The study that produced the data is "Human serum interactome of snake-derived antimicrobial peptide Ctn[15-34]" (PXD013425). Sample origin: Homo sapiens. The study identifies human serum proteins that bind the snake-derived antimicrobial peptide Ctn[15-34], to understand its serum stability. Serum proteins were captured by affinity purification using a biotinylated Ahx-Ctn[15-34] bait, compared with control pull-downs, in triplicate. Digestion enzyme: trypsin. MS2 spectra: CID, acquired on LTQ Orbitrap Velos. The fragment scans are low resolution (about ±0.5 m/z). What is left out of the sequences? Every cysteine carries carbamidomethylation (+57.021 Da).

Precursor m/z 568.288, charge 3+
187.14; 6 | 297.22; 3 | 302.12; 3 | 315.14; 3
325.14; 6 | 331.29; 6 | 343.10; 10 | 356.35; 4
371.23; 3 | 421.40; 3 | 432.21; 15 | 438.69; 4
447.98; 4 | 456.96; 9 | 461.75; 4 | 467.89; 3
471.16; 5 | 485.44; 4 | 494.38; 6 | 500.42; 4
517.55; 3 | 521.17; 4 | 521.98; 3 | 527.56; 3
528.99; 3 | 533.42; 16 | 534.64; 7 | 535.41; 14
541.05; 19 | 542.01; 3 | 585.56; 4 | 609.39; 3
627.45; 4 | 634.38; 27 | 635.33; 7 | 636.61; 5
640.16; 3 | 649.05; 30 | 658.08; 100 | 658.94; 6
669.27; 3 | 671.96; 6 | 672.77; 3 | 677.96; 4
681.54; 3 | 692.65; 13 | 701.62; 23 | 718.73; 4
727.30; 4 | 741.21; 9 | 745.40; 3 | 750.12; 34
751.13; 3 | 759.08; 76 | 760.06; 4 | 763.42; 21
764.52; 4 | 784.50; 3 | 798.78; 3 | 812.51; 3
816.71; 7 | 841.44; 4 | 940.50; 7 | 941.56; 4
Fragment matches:
331.29 y3
432.21 y4
533.42 y5
634.38 y6
763.42 y7
609.39 y12^2+
658.08 y13^2+
701.62 y14^2+
759.08 y15^2+
187.14 b2
302.12 b3
784.50 b8
841.44 b9
940.50 b10
535.41 b11^2+
745.40 y7-H2O
649.05 y13-H2O^2+
692.65 y14-H2O^2+
750.12 y15-H2O^2+
635.33 y6 iso1
764.52 y7 iso1
941.56 b10 iso1
Call: ADS[Formyl]SPVKAGVETTTPSK
ID confidence: 85%
PTMs: formylation on S3
Calculated monoisotopic mass: 1701.8421 Da
Bonds covered: 11 of 16
Neutral mass: 1701.842 Da
Residues whose order the peaks leave open: A1-D2, V6-A8, P15-K17